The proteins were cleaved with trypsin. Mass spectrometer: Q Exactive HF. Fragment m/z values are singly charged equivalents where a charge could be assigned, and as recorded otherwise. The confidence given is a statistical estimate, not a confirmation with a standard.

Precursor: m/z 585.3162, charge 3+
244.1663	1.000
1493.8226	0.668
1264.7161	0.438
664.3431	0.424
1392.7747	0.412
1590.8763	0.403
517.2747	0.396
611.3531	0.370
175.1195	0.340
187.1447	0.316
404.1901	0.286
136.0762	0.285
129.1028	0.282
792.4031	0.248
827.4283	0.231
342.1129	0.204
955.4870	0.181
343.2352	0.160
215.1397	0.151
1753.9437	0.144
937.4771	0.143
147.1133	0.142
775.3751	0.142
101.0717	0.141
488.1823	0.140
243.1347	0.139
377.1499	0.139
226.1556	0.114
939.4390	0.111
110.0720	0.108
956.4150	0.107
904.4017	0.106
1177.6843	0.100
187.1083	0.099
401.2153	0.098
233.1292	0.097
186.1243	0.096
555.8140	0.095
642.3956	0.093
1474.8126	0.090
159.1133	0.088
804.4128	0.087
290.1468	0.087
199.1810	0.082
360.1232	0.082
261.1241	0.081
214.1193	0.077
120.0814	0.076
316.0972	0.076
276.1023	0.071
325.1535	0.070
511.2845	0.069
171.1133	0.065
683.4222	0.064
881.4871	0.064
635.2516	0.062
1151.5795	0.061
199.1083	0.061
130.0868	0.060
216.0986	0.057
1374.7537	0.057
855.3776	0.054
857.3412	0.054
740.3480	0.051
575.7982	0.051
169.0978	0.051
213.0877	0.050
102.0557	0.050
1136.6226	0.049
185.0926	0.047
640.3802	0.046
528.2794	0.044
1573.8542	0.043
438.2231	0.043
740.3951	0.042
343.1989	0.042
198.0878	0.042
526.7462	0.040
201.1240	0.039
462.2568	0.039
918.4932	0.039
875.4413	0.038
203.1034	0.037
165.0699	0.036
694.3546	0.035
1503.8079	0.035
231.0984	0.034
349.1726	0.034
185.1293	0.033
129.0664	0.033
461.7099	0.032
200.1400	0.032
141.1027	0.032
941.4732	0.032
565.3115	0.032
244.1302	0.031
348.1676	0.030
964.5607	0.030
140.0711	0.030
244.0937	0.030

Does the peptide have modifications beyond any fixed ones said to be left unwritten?
No, nothing to report.

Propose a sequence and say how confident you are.
YPTQSGRPPQPVLASR
Confidence: 98%

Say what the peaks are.
1493.8226  y14
1264.7161  y12
1392.7747  y13
1590.8763  y15
175.1195  y1
136.0762  imm(Y)
1753.9437  precursor
101.0717  imm(Q)
1177.6843  y11
233.1292  a2
642.3956  y6
261.1241  b2
1374.7537  y13-H2O
1573.8542  y15-NH3
964.5607  y9

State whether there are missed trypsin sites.
There are none.

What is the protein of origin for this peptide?
ATP-dependent RNA helicase DDX24 (Ddx24, Q9ESV0), residues 809 to 824.

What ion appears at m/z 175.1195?
The signal at m/z 175.1195 is annotated y1: the last residue (R), charge 1+.